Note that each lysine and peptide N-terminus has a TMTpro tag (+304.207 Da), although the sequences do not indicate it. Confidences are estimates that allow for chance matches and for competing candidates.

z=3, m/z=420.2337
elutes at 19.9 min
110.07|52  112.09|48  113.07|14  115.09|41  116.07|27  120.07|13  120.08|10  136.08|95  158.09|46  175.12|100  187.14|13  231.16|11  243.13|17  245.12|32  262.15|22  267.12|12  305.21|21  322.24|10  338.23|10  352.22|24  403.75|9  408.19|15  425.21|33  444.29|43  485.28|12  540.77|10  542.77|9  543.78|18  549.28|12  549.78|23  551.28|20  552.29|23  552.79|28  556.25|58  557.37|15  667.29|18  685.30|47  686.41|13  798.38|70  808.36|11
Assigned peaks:
y1: 175.12
y2: 262.15
y3: 425.21
y4: 556.25
y5: 685.30
y6: 798.38
b1^2+: 231.16
b3^2+: 352.22
y1-NH3: 158.09
y2-NH3: 245.12
y3-NH3: 408.19
y5-H2O: 667.29
b2-NH3: 557.37
b3-NH3: 686.41
internal LE: 243.13
imm(R-NH3): 112.09
imm(Y): 136.08
cleaved tag: 305.21
Assignment: RLEMYSR (almost certain, 99%)
Precursor mass error: -2.5 ppm
Observed mass: 1257.679 Da
Stretches of unproven order: none

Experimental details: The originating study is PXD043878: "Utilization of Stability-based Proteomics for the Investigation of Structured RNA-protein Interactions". Species sampled: Homo sapiens. The sample: strain: LNCaP; material: nuclear lysate. Protease for the digest: trypsin. For these measurements the instrument was Orbitrap Exploris 480 and fragmentation was done by HCD.